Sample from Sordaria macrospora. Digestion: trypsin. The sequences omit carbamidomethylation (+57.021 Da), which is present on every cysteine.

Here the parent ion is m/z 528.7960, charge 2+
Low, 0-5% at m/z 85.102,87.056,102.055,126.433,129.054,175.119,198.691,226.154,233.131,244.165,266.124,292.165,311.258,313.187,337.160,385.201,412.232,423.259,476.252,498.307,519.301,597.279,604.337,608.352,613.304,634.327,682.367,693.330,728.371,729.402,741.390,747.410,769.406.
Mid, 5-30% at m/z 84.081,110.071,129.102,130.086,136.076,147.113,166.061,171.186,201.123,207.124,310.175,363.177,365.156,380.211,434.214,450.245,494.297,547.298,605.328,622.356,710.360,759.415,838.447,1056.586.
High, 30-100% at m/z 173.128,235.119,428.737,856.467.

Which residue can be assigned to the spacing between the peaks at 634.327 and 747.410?
The gap is 113.083, which matches leucine or isoleucine (L/I), residue mass 113.084.

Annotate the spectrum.
147.113  y1+ +K
310.175  y2+ +Y
423.259  y3+ +I
494.297  y4+ +A
622.356  y5+ +Q
759.415  y6+ +H
380.211  y6++
856.467  y7+ +P
428.737  y7++
201.123  b2+ +SL
634.327  b6+
747.410  b7+ +I
129.102  y1-H2O+
130.086  y1-NH3+
292.165  y2-H2O+
605.328  y5-NH3+
729.402  b7-H2O+
173.128  a2+
1056.586  parent+
207.124  int(PH-CO)
235.119  int(PH)
266.124  int(HQ)
313.187  int(QAI)
337.160  int(HQA)
363.177  int(PHQ)
434.214  int(PHQA)
450.245  int(HQAI)
476.252  int(QAIY)
547.298  int(PHQAI)
710.360  int(PHQAIY)
84.081  imm(K-NH3)
110.071  imm(H)
136.076  imm(Y)

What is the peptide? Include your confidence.
#1 SLPHQAIYK [confident, 99%]

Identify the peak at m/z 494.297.
At m/z 494.297 the ion is y4+, which denotes the last 4 residues (AIYK), charge 1+.